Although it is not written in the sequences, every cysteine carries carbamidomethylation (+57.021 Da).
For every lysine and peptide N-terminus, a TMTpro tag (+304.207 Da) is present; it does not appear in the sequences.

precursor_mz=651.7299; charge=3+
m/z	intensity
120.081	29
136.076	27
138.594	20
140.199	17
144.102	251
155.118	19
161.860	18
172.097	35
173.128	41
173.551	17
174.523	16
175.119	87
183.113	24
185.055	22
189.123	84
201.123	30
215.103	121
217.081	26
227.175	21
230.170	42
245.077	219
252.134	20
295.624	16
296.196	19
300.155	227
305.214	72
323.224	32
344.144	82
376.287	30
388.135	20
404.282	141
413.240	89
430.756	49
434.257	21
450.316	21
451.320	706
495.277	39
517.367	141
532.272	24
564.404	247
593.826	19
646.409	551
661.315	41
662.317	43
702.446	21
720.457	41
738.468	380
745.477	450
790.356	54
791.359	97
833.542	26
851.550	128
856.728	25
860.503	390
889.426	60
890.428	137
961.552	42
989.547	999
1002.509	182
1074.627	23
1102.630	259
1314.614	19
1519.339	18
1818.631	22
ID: VLEVDELLSSLK
Confidence in the match: 0.99
Modifications: only the fixed ones
Molecular formula: C76[13C]14H155N15[15N]4O27
Monoisotopic mass: 1952.1691 Da
Explained intensity: 72%
Bonds covered: 10 of 11
Protein match: Protein PALS1 (MPP5, A0A9F5ISL9)
Protein positions: 133-144
Observed mass: 1952.168 Da
Residues whose order the peaks leave open: none
Matched peaks: {"173.128": "int(LS-CO)", "183.113": "int(LS-H2O)", "201.123": "int(LS)", "215.103": "int(VD)", "217.081": "int(DE-CO)", "227.175": "int(LL)", "245.077": "int(DE)", "305.214": "cleaved tag", "344.144": "int(EVD)", "376.287": "a1", "404.282": "b1", "451.320": "y1", "517.367": "b2", "564.404": "y2", "646.409": "b3", "720.457": "y4-H2O", "738.468": "y4", "745.477": "b4", "833.542": "y5-H2O", "851.550": "y5", "860.503": "b5", "961.552": "a6", "989.547": "b6", "1102.630": "b7"}

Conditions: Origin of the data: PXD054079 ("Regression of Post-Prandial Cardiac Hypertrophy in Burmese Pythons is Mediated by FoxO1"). The sample was taken from Python bivittatus. Sample conditions: material: heart ventricle tissue; mixed: pooled feeding timepoints (TMT multiplex). Cleavage enzyme: trypsin. The instrument was Q Exactive HF-X. Multiply charged fragments may be listed at their singly charged m/z, since the data were charge-deconvoluted.